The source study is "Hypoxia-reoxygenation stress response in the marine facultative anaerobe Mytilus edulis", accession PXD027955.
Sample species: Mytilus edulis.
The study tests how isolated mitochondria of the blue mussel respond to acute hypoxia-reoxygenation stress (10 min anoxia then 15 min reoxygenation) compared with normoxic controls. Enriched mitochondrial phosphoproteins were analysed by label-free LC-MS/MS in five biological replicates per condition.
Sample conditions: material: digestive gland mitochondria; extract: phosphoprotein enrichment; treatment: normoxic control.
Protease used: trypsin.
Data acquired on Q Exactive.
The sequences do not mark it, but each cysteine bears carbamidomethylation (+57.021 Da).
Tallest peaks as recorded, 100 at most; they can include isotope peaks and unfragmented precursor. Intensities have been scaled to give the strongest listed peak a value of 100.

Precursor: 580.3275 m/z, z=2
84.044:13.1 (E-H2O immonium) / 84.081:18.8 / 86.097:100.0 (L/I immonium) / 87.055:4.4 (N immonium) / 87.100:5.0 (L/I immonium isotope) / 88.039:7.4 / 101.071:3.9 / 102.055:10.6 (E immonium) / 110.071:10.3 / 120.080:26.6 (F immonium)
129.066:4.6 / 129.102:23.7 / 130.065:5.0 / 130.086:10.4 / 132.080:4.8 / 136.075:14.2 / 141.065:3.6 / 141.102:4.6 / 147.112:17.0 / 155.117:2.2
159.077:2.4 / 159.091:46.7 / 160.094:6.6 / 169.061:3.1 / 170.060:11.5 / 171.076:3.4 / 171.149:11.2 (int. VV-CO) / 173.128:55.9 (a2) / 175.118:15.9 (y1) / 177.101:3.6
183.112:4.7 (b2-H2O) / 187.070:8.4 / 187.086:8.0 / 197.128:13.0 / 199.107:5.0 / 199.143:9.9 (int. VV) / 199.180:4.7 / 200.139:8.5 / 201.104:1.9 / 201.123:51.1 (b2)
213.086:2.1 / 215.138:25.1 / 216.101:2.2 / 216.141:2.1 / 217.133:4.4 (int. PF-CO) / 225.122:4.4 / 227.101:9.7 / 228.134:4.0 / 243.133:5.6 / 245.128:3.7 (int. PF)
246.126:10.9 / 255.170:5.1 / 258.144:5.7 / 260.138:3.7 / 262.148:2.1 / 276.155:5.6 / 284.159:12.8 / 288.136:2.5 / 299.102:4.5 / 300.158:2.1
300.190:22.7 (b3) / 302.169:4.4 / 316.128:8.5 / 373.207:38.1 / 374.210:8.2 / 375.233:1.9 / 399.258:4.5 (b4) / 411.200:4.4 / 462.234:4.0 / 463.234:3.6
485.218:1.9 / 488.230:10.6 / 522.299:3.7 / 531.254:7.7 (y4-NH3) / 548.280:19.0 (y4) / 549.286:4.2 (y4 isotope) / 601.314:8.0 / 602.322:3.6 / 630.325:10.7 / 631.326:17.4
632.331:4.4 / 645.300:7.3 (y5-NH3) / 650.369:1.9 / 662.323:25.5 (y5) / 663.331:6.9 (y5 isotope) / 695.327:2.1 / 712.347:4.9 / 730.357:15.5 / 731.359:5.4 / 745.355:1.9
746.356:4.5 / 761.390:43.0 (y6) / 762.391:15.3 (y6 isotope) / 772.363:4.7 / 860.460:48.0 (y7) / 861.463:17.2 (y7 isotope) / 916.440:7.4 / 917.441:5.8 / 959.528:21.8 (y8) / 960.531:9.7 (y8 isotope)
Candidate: SLVVVNPFER, probability 0.99
Mass error: +0.6 ppm
Bond coverage: 6 of 9
From protein: Inverted formin-2 (MEDL_12791, A0A8S3QS70)
Position in protein: 350-359
Species: Mytilus edulis
Neutral mass: 1158.640 Da